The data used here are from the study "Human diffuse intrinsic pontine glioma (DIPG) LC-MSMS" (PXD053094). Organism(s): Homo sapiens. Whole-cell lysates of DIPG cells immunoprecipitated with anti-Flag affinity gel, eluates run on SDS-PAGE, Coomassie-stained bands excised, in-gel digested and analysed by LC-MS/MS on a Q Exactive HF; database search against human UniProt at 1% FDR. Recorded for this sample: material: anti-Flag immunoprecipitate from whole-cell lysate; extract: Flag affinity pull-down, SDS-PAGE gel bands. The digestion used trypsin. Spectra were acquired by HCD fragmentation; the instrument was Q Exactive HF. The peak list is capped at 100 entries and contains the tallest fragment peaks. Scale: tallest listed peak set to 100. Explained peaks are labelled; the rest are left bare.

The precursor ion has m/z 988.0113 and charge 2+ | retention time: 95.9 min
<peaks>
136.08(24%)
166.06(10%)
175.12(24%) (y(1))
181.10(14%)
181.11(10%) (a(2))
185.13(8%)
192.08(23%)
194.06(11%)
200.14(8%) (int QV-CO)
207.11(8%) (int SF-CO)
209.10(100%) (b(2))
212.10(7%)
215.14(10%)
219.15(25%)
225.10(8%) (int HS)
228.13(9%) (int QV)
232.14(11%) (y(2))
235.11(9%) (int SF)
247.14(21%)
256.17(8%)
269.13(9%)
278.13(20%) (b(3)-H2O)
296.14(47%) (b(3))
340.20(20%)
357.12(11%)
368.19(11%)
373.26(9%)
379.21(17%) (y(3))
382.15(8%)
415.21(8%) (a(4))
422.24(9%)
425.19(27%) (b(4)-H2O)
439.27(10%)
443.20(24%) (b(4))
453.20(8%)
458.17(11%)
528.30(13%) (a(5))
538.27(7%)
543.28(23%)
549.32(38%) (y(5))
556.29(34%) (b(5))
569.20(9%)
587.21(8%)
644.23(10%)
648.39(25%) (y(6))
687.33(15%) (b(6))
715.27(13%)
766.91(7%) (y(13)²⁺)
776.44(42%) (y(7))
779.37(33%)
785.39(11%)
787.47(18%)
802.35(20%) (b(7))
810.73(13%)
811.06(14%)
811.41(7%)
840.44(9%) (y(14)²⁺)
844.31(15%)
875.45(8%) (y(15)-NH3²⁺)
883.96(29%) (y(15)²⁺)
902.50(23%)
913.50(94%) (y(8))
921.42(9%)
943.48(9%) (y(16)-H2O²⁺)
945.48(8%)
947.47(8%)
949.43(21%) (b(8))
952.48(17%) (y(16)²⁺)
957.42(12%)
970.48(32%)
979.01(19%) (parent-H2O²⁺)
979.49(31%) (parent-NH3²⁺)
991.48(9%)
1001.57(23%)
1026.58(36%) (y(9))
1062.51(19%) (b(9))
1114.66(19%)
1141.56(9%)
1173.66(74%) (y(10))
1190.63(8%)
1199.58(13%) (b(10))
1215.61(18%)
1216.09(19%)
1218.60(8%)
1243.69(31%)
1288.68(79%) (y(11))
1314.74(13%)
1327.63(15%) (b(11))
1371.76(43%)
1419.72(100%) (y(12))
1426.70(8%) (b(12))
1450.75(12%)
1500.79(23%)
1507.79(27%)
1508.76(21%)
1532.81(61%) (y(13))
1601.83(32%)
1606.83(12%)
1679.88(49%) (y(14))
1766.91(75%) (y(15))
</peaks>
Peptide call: AHSFLMDFIHQVGLFGR
How sure: very high
Molecular formula: C92H135N25O22S
Precursor neutral mass: 1974.008 Da